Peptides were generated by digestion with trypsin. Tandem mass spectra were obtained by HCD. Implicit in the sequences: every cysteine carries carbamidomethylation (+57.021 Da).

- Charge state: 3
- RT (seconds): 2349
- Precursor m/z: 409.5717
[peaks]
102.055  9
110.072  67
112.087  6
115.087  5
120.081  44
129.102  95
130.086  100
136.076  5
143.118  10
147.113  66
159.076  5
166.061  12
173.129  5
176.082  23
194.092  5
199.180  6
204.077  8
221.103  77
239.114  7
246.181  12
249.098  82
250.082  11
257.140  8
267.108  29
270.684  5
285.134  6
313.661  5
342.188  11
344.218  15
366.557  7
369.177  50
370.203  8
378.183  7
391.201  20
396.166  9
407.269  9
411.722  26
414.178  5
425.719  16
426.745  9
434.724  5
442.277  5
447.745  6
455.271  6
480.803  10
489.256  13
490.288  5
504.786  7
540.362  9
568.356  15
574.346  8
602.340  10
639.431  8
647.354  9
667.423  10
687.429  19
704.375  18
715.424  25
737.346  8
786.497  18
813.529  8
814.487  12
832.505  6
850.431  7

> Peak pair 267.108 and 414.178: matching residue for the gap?
The gap amounts to 147.070; the matching residue is phenylalanine (F) at residue mass 147.068.

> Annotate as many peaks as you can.
147.113 y1 +K, 246.181 y2 +V, 813.529 y7, 407.269 y7 2+, 480.803 y8 2+ +F, 366.557 y9 3+ +H, 267.108 b2 +EH, 414.178 b3 +F, 378.183 b6 2+ +GQR, 434.724 b7 2+ +L, 129.102 y1-H2O, 130.086 y1-NH3, 249.098 b2-H2O, 396.166 b3-H2O, 737.346 b6-H2O, 369.177 b6-H2O 2+, 850.431 b7-H2O, 425.719 b7-H2O 2+, 102.055 a1, 239.114 a2, 257.140 internal-HF-CO, 285.134 internal-HF, 342.188 internal-GQR, 455.271 internal-GQRL, 489.256 internal-FGQR, 110.072 Imm-H, 112.087 Imm-R-NH3, 120.081 Imm-F

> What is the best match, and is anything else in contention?
EHFGQRLLVK (prob. 95%); or EHFGQRILVK (prob. 5%)
The I/L forms fit the peaks equally well.